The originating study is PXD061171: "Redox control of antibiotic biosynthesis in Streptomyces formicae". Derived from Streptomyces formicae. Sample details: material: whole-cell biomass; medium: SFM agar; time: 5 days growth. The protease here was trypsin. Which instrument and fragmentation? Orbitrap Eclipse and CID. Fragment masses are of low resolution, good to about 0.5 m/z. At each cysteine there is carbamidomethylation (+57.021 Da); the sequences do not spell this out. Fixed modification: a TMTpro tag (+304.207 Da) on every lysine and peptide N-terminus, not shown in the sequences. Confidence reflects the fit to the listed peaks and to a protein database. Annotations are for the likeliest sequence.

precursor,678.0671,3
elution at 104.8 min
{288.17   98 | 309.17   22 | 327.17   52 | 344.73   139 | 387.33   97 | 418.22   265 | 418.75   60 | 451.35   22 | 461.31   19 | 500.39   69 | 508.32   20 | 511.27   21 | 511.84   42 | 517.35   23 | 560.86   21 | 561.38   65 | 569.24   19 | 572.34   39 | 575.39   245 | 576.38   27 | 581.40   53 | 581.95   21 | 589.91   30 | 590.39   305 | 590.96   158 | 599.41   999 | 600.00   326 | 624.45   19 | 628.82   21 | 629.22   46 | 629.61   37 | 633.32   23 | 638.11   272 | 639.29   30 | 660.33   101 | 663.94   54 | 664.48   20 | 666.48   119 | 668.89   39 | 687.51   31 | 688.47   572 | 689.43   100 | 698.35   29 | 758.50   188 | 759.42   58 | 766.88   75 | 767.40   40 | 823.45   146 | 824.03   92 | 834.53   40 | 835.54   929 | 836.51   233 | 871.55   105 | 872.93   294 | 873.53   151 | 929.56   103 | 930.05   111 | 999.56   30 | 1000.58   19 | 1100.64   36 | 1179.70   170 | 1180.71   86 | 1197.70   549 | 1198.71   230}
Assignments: {"288.17": "y2 +LR", "387.33": "y3 +V", "758.50": "y6 +EEI", "871.55": "y7 +I", "999.56": "y8 +Q", "1100.64": "y9 +T", "1197.70": "y10 +P", "599.41": "y10^2", "461.31": "b2 +GV", "575.39": "b3 +N", "688.47": "b4 +L", "344.73": "b4^2", "835.54": "b5 +F", "517.35": "b7^2 +PT", "581.40": "b8^2 +Q", "638.11": "b9^2 +I", "766.88": "b11^2 +EE", "823.45": "b12^2 +I", "872.93": "b13^2 +V", "929.56": "b14^2 +L", "1179.70": "y10-H2O", "590.39": "y10-H2O^2", "663.94": "y11-H2O^2", "572.34": "b8-H2O^2", "576.38": "b3 isotope", "689.43": "b4 isotope", "759.42": "y6 isotope", "836.51": "b5 isotope", "1000.58": "y8 isotope", "1180.71": "y10-H2O isotope", "1198.71": "y10 isotope"}
Shortlist:
1. GVNLFPTQIEEIVLR (prob. 90%)
Calculated monoisotopic mass: 2031.1689 Da | Precursor mass error: +5.2 ppm | Bonds covered: 12 of 14 | Order not fixed by the main ion series: G1-V2